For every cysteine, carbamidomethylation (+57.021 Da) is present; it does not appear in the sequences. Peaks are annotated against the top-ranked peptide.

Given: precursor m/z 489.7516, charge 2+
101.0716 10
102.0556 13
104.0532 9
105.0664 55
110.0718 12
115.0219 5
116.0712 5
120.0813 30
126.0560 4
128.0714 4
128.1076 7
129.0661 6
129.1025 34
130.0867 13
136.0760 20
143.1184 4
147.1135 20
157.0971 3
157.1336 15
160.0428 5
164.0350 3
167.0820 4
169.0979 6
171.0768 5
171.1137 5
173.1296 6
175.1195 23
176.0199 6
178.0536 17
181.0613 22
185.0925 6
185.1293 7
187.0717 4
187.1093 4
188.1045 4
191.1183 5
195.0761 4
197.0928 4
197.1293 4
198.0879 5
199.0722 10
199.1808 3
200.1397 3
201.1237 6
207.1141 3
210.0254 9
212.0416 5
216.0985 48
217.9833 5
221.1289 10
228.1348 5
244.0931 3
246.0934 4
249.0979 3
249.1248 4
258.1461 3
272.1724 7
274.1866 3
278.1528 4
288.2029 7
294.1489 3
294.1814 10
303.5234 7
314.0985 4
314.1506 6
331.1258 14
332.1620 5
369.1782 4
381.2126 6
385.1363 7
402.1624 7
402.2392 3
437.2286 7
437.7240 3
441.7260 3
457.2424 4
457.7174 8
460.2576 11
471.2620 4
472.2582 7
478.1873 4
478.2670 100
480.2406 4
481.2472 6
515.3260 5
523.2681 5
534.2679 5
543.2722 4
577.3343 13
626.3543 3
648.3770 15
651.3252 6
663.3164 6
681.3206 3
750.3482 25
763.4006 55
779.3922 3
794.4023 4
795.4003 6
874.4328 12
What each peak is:
imm Q	101.0716
imm F	120.0813
y_1-H2O	129.1025
y_1-NH3	130.0867
AV-CO internal	143.1184
y_1	147.1135
PS-CO internal	157.0971
PS-H2O internal	167.0820
AV internal	171.1137
PS internal	185.0925
DA internal	187.0717
a_2	188.1045
VP internal	197.1293
b_2-H2O	198.0879
b_2-NH3	199.0722
b_2	216.0985
QD internal	244.0931
y_2	294.1814
b_3-NH3	314.0985
PSF-H2O internal	314.1506
b_3	331.1258
PSF internal	332.1620
y_3	381.2126
b_4-NH3	385.1363
b_4	402.1624
y_8-H2O^2	437.2286
y_8-NH3^2	437.7240
y_4-H2O	460.2576
y_4	478.2670
y_5	577.3343
y_6	648.3770
y_7	763.4006
y_8-NH3	874.4328
Best match: SQDAVPSFK - confident
Modified residues: none
Error: +7.0 ppm
Bond coverage: 7 of 8
Precursor neutral mass: 977.489 Da

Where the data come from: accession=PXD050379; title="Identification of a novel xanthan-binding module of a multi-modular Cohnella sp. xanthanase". The sample is from Cohnella sp. Conditions of this sample: strain: 56 VKM B-36720; genome: JAZDQE000000000; material: culture supernatant (secretome); extract: in-gel tryptic digest. The sample was digested using trypsin. Tandem mass spectra were obtained on Q Exactive HF by means of HCD fragmentation.